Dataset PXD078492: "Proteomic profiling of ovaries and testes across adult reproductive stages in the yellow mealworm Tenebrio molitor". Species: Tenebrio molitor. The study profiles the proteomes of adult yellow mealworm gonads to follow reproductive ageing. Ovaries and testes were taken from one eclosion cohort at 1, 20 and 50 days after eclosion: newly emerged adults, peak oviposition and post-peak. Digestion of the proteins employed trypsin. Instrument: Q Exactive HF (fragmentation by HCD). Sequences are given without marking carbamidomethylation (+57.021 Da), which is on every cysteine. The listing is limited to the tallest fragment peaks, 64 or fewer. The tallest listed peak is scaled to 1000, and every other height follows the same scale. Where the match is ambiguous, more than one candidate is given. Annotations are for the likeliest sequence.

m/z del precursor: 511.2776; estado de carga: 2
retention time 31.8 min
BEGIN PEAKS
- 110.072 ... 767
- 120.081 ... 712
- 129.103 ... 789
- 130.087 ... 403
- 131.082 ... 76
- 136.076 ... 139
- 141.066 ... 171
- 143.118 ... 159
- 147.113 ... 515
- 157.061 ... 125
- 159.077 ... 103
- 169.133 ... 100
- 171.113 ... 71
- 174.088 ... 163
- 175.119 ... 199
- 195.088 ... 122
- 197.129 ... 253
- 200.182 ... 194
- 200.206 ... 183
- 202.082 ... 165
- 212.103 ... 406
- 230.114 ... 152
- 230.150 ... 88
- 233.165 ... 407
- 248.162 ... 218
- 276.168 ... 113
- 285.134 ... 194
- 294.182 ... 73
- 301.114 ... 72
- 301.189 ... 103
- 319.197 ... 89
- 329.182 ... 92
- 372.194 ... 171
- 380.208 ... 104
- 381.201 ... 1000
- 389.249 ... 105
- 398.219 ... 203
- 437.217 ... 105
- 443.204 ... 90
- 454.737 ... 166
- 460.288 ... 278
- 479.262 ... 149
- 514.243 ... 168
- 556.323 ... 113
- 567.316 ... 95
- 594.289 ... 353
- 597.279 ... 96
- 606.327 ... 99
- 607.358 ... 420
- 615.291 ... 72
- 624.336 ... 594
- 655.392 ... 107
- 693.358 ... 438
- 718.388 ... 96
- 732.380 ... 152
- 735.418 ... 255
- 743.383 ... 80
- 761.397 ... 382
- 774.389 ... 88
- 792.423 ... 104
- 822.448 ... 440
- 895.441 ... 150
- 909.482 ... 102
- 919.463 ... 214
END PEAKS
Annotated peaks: [(110.072, "imm. H"), (120.081, "imm. F"), (129.103, "y1-H2O+"), (130.087, "y1-NH3+"), (131.082, "internal GT-CO"), (141.066, "internal GT-H2O"), (147.113, "y1+"), (159.077, "internal GT"), (195.088, "internal HG"), (230.150, "y2-H2O+"), (233.165, "a2+"), (248.162, "y2+"), (285.134, "internal FH"), (301.189, "y3-H2O+"), (319.197, "y3+"), (372.194, "y7-H2O++"), (380.208, "b3-H2O+"), (381.201, "y7++"), (398.219, "b3+"), (443.204, "internal FHGT"), (454.737, "y8++"), (567.316, "y5+"), (606.327, "y6-H2O+"), (624.336, "y6+"), (743.383, "y7-H2O+"), (761.397, "y7+"), (774.389, "b7+")]
Peptide call: LFHGTFATK (99%)
Modified residues: none; Monoisotopic mass: 1020.5393 Da; Cleavages seen: 7 of 8; Species: Tenebrio molitor; Neutral mass: 1020.541 Da